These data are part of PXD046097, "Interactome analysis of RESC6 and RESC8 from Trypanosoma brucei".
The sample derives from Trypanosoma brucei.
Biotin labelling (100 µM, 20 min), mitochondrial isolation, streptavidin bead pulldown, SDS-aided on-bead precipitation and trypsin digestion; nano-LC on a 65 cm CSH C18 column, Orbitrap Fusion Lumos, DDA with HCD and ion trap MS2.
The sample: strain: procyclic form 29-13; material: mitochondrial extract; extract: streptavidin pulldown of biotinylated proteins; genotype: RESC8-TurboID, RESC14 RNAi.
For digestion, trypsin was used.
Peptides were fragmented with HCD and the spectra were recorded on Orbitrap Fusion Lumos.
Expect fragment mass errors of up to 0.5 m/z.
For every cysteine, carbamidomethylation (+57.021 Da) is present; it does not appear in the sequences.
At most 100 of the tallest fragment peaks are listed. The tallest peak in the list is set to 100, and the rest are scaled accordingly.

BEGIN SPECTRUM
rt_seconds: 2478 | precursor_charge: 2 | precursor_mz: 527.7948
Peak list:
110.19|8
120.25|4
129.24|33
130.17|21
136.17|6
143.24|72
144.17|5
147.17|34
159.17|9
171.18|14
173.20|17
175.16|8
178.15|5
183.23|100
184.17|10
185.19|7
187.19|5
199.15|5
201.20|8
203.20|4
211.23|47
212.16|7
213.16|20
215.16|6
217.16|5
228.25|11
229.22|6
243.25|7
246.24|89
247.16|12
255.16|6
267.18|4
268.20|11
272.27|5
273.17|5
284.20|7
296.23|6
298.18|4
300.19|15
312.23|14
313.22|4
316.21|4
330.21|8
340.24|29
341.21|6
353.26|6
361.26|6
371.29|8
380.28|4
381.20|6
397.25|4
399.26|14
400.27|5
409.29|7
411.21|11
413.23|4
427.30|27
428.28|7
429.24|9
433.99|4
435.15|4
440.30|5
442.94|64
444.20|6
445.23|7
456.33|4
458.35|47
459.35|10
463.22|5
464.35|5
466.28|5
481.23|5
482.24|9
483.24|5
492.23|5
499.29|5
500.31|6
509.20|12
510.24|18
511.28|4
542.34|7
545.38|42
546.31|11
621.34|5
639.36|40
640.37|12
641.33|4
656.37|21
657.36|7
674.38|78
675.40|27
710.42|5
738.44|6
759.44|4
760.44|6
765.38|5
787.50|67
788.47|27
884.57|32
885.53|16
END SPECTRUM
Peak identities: y1 147.17 | y2 246.24 | y3 361.26 | y4 458.35 | y5 545.38 | y6 674.38 | y7 787.50 | y8 884.57 | y8^2+ 442.94 | b2 171.18 | b3 268.20 | b5 510.24 | y1-H2O 129.24 | y2-H2O 228.25 | y4-H2O 440.30 | y6-H2O 656.37 | a2 143.24 | a4 353.26 | y4 isotope 459.35 | b5 isotope 511.28 | y5 isotope 546.31 | y6 isotope 675.40 | y7 isotope 788.47 | y8 isotope 885.53
Putative peptide: GLPLESPDVK
How sure: very high
Alternatives: none found
PTMs: none; Formula: C47H79N11O16; Calculated mass: 1053.5706 Da; Precursor mass error: +4.2 ppm; Bonds covered: 8 of 9; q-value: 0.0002; From protein: Cytoskeleton-associated protein CAP5.5, putative (Tb04.1D20.740, Q57XZ9); Residues: 562-571; Stretches of unproven order: G1-L2